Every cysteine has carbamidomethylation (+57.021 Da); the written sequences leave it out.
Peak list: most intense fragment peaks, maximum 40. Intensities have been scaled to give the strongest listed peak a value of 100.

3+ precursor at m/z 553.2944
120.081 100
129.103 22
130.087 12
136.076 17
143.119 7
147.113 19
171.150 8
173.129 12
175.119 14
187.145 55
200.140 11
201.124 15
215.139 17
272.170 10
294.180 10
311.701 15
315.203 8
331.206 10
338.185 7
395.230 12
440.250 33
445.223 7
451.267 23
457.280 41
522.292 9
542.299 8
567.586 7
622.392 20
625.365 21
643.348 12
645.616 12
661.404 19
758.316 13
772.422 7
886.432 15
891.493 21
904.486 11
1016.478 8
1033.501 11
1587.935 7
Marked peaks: 120.081 is immonium F; 187.145 is internal TL-CO; 457.280 is b4; 440.250 is b4-NH3; 129.103 is y1-H2O; 625.365 is b6; 147.113 is y1; 215.139 is internal TL; 886.432 is y7; 130.087 is y1-NH3; 643.348 is y5; 395.230 is y3; 1033.501 is y8; 294.180 is y2; 1016.478 is y8-NH3; 542.299 is y4
Putative peptide: KTLNPAFNETFTFK 0.99
PTMs: none
Monoisotopic mass: 1656.8512 Da
Mass error: +6.2 ppm
Intensity explained: 58%
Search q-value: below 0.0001
Stretches of unproven order: K1-N4, P5-A6, N8-E9

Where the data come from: Source organism: Mus musculus. Conditions of this sample: material: brain tryptic digest; dose: 100 ng peptide injected. The protease here was trypsin. Recorded with HCD fragmentation (instrument: Q Exactive).